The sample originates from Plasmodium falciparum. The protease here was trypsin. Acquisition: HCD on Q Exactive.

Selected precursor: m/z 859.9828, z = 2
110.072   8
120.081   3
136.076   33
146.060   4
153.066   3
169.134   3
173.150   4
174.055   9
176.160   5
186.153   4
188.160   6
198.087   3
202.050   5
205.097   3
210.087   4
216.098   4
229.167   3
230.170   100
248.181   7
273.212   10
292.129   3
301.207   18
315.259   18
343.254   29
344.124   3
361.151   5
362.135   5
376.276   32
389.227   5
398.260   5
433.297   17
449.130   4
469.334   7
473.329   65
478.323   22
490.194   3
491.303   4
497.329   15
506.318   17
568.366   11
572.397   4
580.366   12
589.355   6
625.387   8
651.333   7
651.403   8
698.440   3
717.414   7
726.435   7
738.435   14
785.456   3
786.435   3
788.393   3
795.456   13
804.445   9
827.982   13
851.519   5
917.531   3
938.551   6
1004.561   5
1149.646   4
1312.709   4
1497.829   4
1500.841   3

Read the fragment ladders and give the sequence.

The precursor's neutral mass is 1717.951 Da, given m/z 859.9828 and charge 2+.

y series read C-terminus first; origin at water plus a proton (19.018):
y1 376.276: +357.258 = K(+229.16)
y2 433.297: +57.021 = G
y3 580.366: +147.069 = F
y4 651.403: +71.037 = A
y5 738.435: +87.032 = S
y6 851.519: +113.084 = L/I
y7 938.551: +87.032 = S
Delta mass, final y ion to intact peptide (MH+): 780.41 = a stretch of undetermined residues

b ions: N-terminus first, starting mass one proton (1.007):
b1 343.254: +342.247 = L/I with the terminal +229.16
b2 506.318: +163.064 = Y

Between the cleavages of b 506.318 and y 938.551, by the precursor mass: 275.10 = a gap that fits M(+15.99) + Q (order open)

Combined: [+229.1629]-LY<275.10>SLSAFGK[+229.1629]. These steps give only the mass of each gap. Read L as L or I.

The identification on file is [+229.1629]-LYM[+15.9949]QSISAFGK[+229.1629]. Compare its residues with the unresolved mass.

Gap 275.10 -> M[+15.9949]Q (275.094)
The peptide's calculated mass is 1717.948 Da.

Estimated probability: 0.99
What each peak is: 120.081 -> immonium F, 136.076 -> immonium Y, 230.170 -> tag ion, 315.259 -> a1, 343.254 -> b1, 376.276 -> y1, 433.297 -> y2, 478.323 -> a2, 506.318 -> b2, 580.366 -> y3, 589.355 -> b3-CH4SO, 651.403 -> y4, 717.414 -> b4-CH4SO, 738.435 -> y5, 804.445 -> b5-CH4SO, 827.982 -> p-CH4SO++, 851.519 -> y6, 917.531 -> b6-CH4SO, 938.551 -> y7, 1004.561 -> b7-CH4SO, 1149.646 -> y9-CH4SO, 1312.709 -> y10-CH4SO